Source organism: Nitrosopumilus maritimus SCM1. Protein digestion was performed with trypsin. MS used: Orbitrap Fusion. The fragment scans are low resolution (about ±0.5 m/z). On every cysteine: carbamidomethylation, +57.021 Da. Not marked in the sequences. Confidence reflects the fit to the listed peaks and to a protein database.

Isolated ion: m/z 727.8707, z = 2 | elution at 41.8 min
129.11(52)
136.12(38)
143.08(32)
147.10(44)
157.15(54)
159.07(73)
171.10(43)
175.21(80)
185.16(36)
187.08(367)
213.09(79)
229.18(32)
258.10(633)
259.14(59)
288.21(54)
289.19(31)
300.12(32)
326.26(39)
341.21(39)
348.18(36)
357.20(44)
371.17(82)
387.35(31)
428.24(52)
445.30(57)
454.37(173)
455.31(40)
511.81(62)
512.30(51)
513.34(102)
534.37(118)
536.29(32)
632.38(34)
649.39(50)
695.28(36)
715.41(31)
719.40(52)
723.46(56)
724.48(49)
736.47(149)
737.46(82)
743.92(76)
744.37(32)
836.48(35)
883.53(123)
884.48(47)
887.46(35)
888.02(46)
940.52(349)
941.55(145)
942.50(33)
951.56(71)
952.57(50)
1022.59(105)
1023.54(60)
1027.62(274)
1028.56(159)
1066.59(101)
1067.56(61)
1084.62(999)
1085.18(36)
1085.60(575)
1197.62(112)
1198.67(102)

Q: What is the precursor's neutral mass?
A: The neutral mass is 1453.727 Da, from (m/z − 1.00728) × 2.

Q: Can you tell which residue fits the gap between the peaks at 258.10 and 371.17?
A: The gap amounts to 113.07; the matching residue is leucine or isoleucine (L/I) at residue mass 113.08.

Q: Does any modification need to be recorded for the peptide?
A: None.

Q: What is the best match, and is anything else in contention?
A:
- DAALGSGFSDFVLR | 99%

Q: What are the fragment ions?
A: 157.15: y1-H2O, 159.07: a2, 175.21: y1, 187.08: b2, 258.10: b3, 288.21: y2, 371.17: b4, 387.35: y3, 428.24: b5, 534.37: y4, 632.38: y5-NH3, 649.39: y5, 736.47: y6, 737.46: y6 isotope, 883.53: y7, 884.48: y7 isotope, 940.52: y8, 941.55: y8 isotope, 1027.62: y9, 1028.56: y9 isotope, 1066.59: y10-H2O, 1084.62: y10, 1197.62: y11, 1198.67: y11 isotope

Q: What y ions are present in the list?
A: y1, y2, y3, y4, y5, y6, y7, y8, y9, y10 and y11.

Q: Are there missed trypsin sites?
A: No, none.